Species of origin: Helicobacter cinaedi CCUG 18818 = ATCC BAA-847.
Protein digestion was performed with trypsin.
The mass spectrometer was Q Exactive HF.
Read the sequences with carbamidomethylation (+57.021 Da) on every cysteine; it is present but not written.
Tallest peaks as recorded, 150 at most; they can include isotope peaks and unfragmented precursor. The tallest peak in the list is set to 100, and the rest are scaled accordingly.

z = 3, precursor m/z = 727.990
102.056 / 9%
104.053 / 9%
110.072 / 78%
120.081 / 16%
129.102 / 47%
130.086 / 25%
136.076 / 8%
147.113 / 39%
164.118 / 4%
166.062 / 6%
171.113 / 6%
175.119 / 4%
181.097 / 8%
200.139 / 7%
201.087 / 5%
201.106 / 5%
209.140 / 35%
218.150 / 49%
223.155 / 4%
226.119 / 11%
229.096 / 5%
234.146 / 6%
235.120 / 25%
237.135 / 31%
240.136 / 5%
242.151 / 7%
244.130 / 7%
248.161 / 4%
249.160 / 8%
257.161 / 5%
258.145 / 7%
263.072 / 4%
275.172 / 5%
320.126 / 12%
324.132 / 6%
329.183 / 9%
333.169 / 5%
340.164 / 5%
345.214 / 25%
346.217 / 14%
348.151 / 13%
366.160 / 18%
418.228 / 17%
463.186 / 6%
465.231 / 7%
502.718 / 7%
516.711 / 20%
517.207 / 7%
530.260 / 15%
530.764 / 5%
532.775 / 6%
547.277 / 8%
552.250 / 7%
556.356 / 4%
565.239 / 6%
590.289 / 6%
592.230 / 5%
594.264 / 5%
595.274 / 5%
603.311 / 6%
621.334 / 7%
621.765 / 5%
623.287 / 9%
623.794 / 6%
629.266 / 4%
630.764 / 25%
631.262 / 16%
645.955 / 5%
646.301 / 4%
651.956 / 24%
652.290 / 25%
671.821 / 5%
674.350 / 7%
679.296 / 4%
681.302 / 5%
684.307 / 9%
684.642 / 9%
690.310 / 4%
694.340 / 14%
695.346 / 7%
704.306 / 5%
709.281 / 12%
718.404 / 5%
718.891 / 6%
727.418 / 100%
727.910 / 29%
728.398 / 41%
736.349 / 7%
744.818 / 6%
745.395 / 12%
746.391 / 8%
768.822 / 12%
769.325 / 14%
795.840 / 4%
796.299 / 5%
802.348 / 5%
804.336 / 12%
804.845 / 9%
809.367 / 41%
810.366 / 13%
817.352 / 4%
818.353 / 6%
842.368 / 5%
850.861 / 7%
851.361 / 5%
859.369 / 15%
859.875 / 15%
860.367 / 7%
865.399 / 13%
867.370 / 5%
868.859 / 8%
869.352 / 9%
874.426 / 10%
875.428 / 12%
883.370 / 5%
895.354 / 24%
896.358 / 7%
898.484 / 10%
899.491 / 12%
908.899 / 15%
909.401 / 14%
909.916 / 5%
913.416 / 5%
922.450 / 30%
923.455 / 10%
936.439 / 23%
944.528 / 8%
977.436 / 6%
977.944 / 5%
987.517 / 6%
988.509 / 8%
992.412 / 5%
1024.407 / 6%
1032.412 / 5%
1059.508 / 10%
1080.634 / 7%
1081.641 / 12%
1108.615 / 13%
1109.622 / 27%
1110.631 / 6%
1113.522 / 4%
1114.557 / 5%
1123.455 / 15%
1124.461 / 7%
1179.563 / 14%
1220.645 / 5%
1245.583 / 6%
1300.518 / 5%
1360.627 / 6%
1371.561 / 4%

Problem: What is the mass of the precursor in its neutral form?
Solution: First m/z − 1.00728, then × 3: 2180.948 Da.

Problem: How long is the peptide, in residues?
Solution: A total of 19 residues.

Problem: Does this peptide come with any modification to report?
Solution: Nope.

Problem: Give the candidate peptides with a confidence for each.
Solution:
1. MPHVNNEDGEHIDFEAEAK (confidence 99%)

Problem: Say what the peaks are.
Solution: 110.072 [imm H], 218.150 [y2], 129.102 [y1-H2O], 809.367 [y7], 147.113 [y1], 209.140 [HV-CO internal], 237.135 [HV internal], 922.450 [y8], 630.764 [b11²⁺], 235.120 [PH internal], 652.290 [y17³⁺ M+1], 130.086 [y1-NH3], 651.956 [y17³⁺], 366.160 [b3], 418.228 [y4], 631.262 [b11²⁺ M+1], 120.081 [imm F], 1123.455 [b10], 908.899 [y16²⁺], 859.875 [y15²⁺ M+1], 859.369 [y15²⁺], 530.260 [y9²⁺], 694.340 [y6], 909.401 [y16²⁺ M+1], 348.151 [b3-H2O], 810.366 [y7 M+1], 804.336 [b7-H2O], 923.455 [y8 M+1], 1059.508 [y9], 104.053 [imm M], 684.307 [y18³⁺], 329.183 [y3-H2O], 623.287 [y11²⁺], 102.056 [imm E], 684.642 [y18³⁺ M+1], 547.277 [y5], 200.139 [y2-H2O], 1124.461 [b10 M+1], 695.346 [y6 M+1], 850.861 [y15-NH3²⁺], 465.231 [b4], 818.353 [b14²⁺], 623.794 [y11²⁺ M+1], 977.436 [y17²⁺], 324.132 [GEH internal], 1360.627 [y12], 463.186 [DFEA internal], 1245.583 [y11], 744.818 [b13²⁺], 229.096 [b2], 802.348 [y14²⁺], 530.764 [y9²⁺ M+1], 851.361 [y15-NH3²⁺ M+1], 977.944 [y17²⁺ M+1], 201.087 [EA internal], 201.106 [a2]